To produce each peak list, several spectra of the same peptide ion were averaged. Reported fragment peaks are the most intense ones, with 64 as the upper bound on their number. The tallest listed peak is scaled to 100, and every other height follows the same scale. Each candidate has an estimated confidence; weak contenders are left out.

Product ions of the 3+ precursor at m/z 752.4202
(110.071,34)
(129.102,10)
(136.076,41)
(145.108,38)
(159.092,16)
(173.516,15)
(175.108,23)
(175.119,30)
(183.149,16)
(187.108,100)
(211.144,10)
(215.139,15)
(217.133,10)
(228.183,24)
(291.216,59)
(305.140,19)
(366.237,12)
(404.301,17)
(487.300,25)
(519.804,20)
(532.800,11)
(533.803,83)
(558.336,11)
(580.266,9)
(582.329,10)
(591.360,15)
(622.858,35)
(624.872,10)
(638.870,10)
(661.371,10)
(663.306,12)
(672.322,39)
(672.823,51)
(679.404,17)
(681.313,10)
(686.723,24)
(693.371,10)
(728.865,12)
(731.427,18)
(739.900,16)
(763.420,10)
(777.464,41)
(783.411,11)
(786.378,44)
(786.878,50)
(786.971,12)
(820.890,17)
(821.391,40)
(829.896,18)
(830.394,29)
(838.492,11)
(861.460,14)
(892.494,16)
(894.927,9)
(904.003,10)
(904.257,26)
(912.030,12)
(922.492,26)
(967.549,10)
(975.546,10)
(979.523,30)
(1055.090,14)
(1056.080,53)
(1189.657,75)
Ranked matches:
1. (itraq4)-C(cam)QFTLK(itraq4)PISDSVGVFLR: secure, 99%
Modifications: an iTRAQ 4-plex tag on the N-terminus, carbamidomethylation on C1 and an iTRAQ 4-plex tag on K6; Formula: C97[13C]6H167N25[15N]2O27S; Calculated monoisotopic mass: 2254.2387 Da; Explained intensity: 32%
Assignments:
145.108 whole tag
175.119 y1
305.140 b1
533.803 b6(2+)
580.266 b3
582.329 b7(2+)
591.360 y5
638.870 b8(2+)
663.306 b4-H2O
681.313 b4
731.427 y12(2+)
739.900 b10(2+)
777.464 y7
783.411 b11(2+)
838.492 y14(2+)
861.460 b13(2+)
892.494 y8
912.030 y15(2+)
967.549 y16-NH3(2+)
979.523 y9
1189.657 y11

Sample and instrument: Organism: Plasmodium falciparum. Note that fragmentation was by HCD.